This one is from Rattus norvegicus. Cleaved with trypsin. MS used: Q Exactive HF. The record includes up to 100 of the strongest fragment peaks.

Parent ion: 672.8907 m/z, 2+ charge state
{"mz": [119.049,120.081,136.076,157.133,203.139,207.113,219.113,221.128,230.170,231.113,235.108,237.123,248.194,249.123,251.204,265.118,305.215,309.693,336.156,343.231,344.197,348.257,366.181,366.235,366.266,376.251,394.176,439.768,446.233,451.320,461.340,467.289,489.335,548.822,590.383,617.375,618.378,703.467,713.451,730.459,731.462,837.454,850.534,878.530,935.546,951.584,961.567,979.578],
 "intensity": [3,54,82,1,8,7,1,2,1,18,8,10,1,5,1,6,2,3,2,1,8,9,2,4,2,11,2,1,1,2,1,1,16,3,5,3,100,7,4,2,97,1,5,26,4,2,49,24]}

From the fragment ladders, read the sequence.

The precursor sits at m/z 672.8907 with charge 2+, so the neutral mass is 1343.767 Da.

b series, read from the N-terminus, starting from a proton (1.007):
b1 376.251: +375.244 = A with the terminal +304.21
b2 489.335: +113.084 = L/I
b3 618.378: +129.043 = E
b4 731.462: +113.084 = L/I
b5 878.530: +147.068 = F
b6 979.578: +101.048 = T
Last b ion to MH+ minus water: 347.19 = an open gap

Combined: [TMTpro]-ALELFT<347.19>. These steps give only the mass of each gap. I and L are not distinguished.

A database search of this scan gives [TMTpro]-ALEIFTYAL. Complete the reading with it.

347.19 = YAL (calculated 347.185)
The whole peptide comes to 1343.766 Da, against 1343.767 measured.

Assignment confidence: 99%
Assigned peaks: {"120.08": "immonium F", "136.08": "immonium Y", "203.14": "y2", "207.11": "int(YA-28)", "221.13": "int(FT-28)", "231.11": "int(FT-18)", "235.11": "int(YA)", "237.12": "int(TY-28)", "249.12": "int(FT)", "265.12": "int(TY)", "305.22": "cleaved tag", "336.16": "int(TYA)", "348.26": "a1", "376.25": "b1", "461.34": "a2", "489.34": "b2", "590.38": "a3", "618.38": "b3", "703.47": "a4", "713.45": "b4-18", "731.46": "b4", "850.53": "a5", "878.53": "b5", "951.58": "a6", "961.57": "b6-18", "979.58": "b6"}